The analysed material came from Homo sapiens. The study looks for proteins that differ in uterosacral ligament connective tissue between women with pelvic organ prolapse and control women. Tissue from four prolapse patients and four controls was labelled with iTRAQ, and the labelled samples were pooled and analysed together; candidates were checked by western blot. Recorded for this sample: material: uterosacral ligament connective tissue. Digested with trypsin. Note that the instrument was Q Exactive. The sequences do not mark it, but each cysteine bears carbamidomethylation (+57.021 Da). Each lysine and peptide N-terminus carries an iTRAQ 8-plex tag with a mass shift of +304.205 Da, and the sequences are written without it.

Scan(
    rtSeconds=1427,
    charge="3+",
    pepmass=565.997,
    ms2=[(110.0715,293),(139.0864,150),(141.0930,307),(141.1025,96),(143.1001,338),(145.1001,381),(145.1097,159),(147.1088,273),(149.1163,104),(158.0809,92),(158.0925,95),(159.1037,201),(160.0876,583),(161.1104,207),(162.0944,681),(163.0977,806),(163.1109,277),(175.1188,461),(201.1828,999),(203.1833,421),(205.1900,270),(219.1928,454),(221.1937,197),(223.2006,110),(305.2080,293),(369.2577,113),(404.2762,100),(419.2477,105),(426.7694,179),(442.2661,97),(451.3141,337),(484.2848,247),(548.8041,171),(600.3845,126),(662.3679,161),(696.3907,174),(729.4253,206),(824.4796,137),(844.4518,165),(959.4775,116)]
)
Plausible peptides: {"KDDEVQVVR": 0.99}
Intensity explained: 19% | Cleavages seen: 6 of 8 | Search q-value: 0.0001 | Measured neutral mass: 1694.969 Da | Residues whose order the peaks leave open: V5-Q6
Marked peaks: 175.1188 = y1 | 600.3845 = y5 | 729.4253 = y6 | 844.4518 = y7 | 959.4775 = y8 | 369.2577 = b1 2+ | 426.7694 = b2 2+ | 484.2848 = b3 2+ | 548.8041 = b4 2+ | 662.3679 = b6 2+ | 158.0925 = y1-NH3